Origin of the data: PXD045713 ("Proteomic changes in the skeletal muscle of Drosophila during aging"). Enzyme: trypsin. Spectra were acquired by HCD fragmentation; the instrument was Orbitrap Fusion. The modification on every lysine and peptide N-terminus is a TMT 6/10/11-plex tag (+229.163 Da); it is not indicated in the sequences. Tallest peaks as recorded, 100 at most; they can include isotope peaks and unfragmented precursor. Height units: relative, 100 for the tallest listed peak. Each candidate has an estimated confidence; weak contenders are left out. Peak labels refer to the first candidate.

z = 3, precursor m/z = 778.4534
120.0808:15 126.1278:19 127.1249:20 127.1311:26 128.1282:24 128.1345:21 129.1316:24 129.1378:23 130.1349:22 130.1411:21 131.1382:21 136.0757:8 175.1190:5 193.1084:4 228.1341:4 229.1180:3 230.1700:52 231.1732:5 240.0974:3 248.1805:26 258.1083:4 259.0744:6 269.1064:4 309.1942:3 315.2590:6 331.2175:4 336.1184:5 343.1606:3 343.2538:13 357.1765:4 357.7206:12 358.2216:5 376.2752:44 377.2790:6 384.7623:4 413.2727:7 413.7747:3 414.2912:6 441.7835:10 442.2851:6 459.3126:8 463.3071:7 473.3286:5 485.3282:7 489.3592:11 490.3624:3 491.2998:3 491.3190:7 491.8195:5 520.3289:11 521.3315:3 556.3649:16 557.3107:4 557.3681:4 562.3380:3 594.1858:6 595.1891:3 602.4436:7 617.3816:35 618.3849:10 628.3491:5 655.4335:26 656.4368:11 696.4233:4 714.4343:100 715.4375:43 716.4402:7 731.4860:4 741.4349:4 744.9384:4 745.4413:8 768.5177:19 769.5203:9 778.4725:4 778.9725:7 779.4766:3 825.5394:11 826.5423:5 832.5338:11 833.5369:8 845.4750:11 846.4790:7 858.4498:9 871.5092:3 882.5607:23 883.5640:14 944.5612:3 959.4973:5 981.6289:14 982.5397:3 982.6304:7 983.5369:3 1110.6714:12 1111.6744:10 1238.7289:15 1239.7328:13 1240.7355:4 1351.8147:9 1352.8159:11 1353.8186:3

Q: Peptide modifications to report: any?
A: No modifications to list.

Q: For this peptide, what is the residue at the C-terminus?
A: K, lysine.

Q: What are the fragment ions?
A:
y5: 714.4343
cleaved tag: 230.1700
y1: 376.2752
y5 M+1: 715.4375
y4: 617.3816
b5: 655.4335
reporter ion: 127.1311
reporter ion: 129.1316
reporter ion: 128.1282
b8: 882.5607
reporter ion: 129.1378
reporter ion: 130.1349
reporter ion: 130.1411
reporter ion: 131.1382
reporter ion: 128.1345
reporter ion: 127.1249
reporter ion: 126.1278
b6: 768.5177
b4: 556.3649
b11: 1238.7289
b8 M+1: 883.5640
b9: 981.6289
b1: 343.2538
b11 M+1: 1239.7328
b10: 1110.6714
y5++: 357.7206
y6: 845.4750
y3: 520.3289
b7: 825.5394
b12 M+1: 1352.8159
b5 M+1: 656.4368
y4 M+1: 618.3849
b10 M+1: 1111.6744
b6 M+1: 769.5203
b12: 1351.8147
b9 M+1: 982.6304
y5 M+2: 716.4402
y6 M+1: 846.4790
b3: 485.3282
y2: 463.3071
a1: 315.2590
b2: 414.2912
y1 M+1: 377.2790
b7 M+1: 826.5423
cleaved tag M+1: 231.1732
y5++ M+1: 358.2216
b13++: 744.9384
b4 M+1: 557.3681
int. HM: 269.1064
y5-H2O: 696.4233
int. LGG: 228.1341
int. VEQ: 357.1765
int. EQ: 258.1083
b11 M+2: 1240.7355
y4++: 309.1942
int. EQ-H2O: 240.0974
int. GGVE: 343.1606
y7 M+1: 983.5369
b12 M+2: 1353.8186
y3 M+1: 521.3315
y7: 982.5397
int. VE: 229.1180

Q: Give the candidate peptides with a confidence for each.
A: LAAAVLGGVEQIHMPPGSK
Probability correct: 99%

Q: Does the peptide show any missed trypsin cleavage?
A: The peptide contains none.

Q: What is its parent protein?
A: rRNA 2'-O-methyltransferase fibrillarin (Fib, Q9W1V3), residues 169 to 187.